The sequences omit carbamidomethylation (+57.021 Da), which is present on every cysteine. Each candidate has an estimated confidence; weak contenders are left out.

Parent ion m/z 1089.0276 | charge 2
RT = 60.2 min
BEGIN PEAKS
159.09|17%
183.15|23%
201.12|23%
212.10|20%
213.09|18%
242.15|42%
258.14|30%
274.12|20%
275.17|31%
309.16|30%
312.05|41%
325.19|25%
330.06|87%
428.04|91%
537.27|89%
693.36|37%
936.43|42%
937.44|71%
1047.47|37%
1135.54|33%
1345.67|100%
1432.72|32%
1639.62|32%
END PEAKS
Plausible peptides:
- IQTESWSPLAQGGEGVFDQK (0.90)
Elemental formula: C96H145N25O33; Precursor error: -1.4 ppm; Intensity explained: 55%; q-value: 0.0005; Residues the ladder does not order: I1-Q2, T3-W6, P8-L9, A10-Q11, G12-E14, G15-V16, F17-D18, Q19-K20
Identified fragments: y(13) = 1345.67, y(4) = 537.27, b(2) = 242.15, y(9) = 936.43, y(6) = 693.36, y(10)-NH3 = 1047.47, y(11) = 1135.54, y(14) = 1432.72, y(2) = 275.17, y(2)-NH3 = 258.14, b(3)-H2O = 325.19, int SW = 274.12, immonium W = 159.09

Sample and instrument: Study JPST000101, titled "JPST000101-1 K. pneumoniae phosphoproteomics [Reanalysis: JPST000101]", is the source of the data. The sample was sourced from Klebsiella pneumoniae. Recorded for this sample: extract: phosphopeptide enrichment. Peptides were produced with trypsin as the protease. Instrument for these spectra: TripleTOF 5600.